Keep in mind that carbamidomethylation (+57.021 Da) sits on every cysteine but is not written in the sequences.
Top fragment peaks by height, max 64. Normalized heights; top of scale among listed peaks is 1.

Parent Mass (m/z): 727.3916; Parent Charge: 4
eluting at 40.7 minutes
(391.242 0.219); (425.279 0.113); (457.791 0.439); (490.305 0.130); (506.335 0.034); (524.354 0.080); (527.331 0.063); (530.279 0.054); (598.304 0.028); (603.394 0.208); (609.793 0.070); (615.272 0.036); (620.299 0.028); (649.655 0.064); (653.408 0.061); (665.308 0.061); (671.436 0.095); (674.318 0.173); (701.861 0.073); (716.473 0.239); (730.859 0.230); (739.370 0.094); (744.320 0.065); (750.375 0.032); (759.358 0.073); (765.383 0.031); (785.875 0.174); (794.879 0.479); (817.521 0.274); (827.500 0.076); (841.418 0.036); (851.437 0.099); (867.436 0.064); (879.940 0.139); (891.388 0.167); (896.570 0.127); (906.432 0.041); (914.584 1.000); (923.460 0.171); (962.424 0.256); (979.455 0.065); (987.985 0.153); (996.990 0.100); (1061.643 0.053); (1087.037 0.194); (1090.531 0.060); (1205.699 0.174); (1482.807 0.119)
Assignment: ADGDQKEFAKQELQLGSFPTILVFPK
Certainty: 0.99
Theoretical neutral mass: 2905.5226 Da; Intensity explained: 82%; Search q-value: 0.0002; Measured neutral mass: 2905.537 Da; Stretches of unproven order: A1-K6, F24-K26
Identified fragments:
y8 914.58
b14++ 794.88
y8++ 457.79
y7 817.52
b9 962.42
y6 716.47
b13++ 730.86
y3 391.24
y5 603.39
b20-H2O++ 1087.04
y11 1205.70
b14-H2O++ 785.88
b12++ 674.32
b17++ 923.46
b8 891.39
b18-H2O++ 987.99
b16++ 879.94
y4 490.31
y8-H2O 896.57
PTIL internal 425.28
b18++ 996.99
b15++ 851.44
b11++ 609.79
b7 744.32
b12-H2O++ 665.31
b10 1090.53
y9 1061.64
b6 615.27

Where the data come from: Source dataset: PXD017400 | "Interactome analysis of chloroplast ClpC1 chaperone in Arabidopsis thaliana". Derived from Arabidopsis thaliana. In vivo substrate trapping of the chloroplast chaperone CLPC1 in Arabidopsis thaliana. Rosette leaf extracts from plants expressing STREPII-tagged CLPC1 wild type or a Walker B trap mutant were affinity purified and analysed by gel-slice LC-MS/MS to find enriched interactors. Experimental condition: material: rosette leaf, StrepTactin affinity eluate. Protease for the digest: trypsin. For these measurements the instrument was Q Exactive.